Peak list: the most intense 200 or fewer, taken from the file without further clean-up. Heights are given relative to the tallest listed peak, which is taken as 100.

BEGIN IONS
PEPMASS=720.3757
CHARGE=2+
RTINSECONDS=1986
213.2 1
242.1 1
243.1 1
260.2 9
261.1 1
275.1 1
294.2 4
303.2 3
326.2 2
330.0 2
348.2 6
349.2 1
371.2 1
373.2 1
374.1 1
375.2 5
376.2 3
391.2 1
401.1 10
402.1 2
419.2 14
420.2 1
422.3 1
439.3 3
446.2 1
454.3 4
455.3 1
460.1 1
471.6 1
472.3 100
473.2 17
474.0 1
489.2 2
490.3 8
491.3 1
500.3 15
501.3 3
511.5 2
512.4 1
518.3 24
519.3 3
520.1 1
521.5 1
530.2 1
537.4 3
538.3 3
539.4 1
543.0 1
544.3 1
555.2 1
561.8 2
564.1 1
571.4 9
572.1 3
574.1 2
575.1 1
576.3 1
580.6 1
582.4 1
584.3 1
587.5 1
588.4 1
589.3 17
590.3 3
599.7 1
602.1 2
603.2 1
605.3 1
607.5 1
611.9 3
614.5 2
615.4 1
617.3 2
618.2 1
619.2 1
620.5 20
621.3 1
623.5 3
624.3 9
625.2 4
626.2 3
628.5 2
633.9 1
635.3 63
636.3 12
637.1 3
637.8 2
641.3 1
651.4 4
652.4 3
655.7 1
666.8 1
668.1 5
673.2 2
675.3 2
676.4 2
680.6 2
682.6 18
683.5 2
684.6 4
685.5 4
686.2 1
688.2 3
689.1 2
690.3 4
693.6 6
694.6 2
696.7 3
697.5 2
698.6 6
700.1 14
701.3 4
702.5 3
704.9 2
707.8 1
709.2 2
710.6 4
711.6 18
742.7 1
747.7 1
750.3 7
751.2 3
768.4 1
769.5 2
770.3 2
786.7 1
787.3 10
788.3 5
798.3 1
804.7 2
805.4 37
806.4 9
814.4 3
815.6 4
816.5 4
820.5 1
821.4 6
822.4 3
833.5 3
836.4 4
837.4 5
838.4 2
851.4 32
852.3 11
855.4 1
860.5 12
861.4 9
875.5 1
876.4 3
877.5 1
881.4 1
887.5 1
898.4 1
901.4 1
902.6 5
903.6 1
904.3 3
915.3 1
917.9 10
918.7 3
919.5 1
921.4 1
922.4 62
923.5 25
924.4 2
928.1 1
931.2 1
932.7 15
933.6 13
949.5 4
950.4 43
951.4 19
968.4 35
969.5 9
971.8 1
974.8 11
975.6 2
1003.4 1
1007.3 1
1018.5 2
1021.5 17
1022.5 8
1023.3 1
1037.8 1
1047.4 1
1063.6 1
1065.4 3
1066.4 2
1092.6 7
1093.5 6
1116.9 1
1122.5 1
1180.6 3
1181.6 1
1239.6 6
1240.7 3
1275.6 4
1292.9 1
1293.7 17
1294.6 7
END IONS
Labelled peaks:
260.2  y2 +LK
375.2  y3 +D
472.3  y4 +P
635.3  y5 +Y
851.4  y7 +ES
922.4  y8 +A
1021.5  y9 +V
1092.6  y10 +A
1239.6  y11 +F
620.5  y11^2+
348.2  b3 +SLF
419.2  b4 +A
518.3  b5 +V
589.3  b6 +A
805.4  b8 +ES
968.4  b9 +Y
1065.4  b10 +P
1180.6  b11 +D
1293.7  b12 +L
454.3  y4-H2O
617.3  y5-H2O
904.3  y8-H2O
401.1  b4-H2O
500.3  b5-H2O
571.4  b6-H2O
787.3  b8-H2O
950.4  b9-H2O
1275.6  b12-H2O
490.3  a5
711.6  prec-H2O^2+
402.1  b4-H2O M+1
420.2  b4 M+1
455.3  y4-H2O M+1
473.2  y4 M+1
519.3  b5 M+1
590.3  b6 M+1
618.2  y5-H2O M+1
636.3  y5 M+1
788.3  b8-H2O M+1
806.4  b8 M+1
852.3  y7 M+1
923.5  y8 M+1
951.4  b9-H2O M+1
969.5  b9 M+1
1022.5  y9 M+1
1066.4  b10 M+1
1093.5  y10 M+1
1181.6  b11 M+1
1240.7  y11 M+1
1294.6  b12 M+1
Peptide candidates:
  SLFAVAESYPDLK (0.99)
Modifications: none
Chemical formula: C67H102N14O21
Share of listed intensity explained: 65%
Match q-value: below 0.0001

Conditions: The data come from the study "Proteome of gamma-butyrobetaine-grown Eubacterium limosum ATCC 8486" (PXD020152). Species of origin: Eubacterium limosum. Sample details: strain: ATCC 8486; genome: CP019962.1; material: cells; treatment: gamma-butyrobetaine as growth substrate; dose: 50 mM; medium: defined anaerobic low salt medium. For digestion, trypsin was used. The instrument was Orbitrap Fusion. Fragment tolerance: 0.5 m/z.